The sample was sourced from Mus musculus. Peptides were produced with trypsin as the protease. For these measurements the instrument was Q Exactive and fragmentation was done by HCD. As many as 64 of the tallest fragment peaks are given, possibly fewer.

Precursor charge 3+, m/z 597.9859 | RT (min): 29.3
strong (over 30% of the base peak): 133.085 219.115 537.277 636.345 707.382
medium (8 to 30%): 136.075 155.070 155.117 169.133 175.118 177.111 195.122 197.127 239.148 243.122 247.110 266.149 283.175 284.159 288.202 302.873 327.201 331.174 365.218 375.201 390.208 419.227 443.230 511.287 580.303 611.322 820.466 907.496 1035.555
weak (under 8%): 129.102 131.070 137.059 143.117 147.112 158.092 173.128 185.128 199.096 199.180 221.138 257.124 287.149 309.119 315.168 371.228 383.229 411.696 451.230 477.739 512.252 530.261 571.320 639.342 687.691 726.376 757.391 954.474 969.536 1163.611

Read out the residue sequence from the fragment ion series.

Precursor: m/z 597.9859; charge: 3+; neutral mass: 1790.936 Da.

y series, read from the C-terminus, starting from water plus a proton (19.018):
y1 175.118: +156.100 = R
y3 390.208: +215.090 = a gap that may be N + T, or Q + S (this step gives no order)
y4 537.277: +147.069 = F
y5 636.345: +99.068 = V
y6 707.382: +71.037 = A
y7 820.466: +113.084 = L/I
y8 907.496: +87.030 = S
y9 1035.555: +128.059 = Q
y10 1163.611: +128.056 = Q
Difference between MH+ and the last y ion: 628.33 = a gap (residues unknown)

b series read N-terminus first; origin at a proton (1.007):
b2 247.110: +246.103 = a gap that may be M(+15.99) + V (this step gives no order)
b4 443.230: +196.120 = a gap that may be P + V (this step gives no order)
b5 530.261: +87.031 = S
b7 757.391: +227.130 = a gap that may be A + R, or L/I + N, or Q + V (this step gives no order)

Across the two ladders, b 530.261 to the complement of y 1163.611: 99.08 = V

So far the sequence reads [246.103][196.120]SVQQSLAVF[215.090]R, with masses in place of the unread parts. Read L as L or I.

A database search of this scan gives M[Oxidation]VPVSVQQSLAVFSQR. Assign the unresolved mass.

M[Oxidation]V weighs 246.104, for the gap of 246.103.
PV weighs 196.121, for the gap of 196.120.
SQ weighs 215.091, for the gap of 215.090.
Whole peptide: calculated 1790.935 Da, measured 1790.936.

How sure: 99%
Peak annotations: 175.118: y1, 390.208: y3, 537.277: y4, 636.345: y5, 707.382: y6, 820.466: y7, 907.496: y8, 1035.555: y9, 1163.611: y10, 247.110: b2, 443.230: b4, 530.261: b5, 757.391: b7, 158.092: y1-NH3, 512.252: b5-H2O, 611.322: b6-H2O, 954.474: b9-H2O, 219.115: a2, 169.133: internal-VP-CO, 185.128: internal-LA, 197.127: internal-VP, 257.124: internal-QQ, 266.149: internal-PVS-H2O, 284.159: internal-PVS, 315.168: internal-SVQ, 371.228: internal-SLAV, 383.229: internal-VPVS, 511.287: internal-PVSVQ, 639.342: internal-PVSVQQ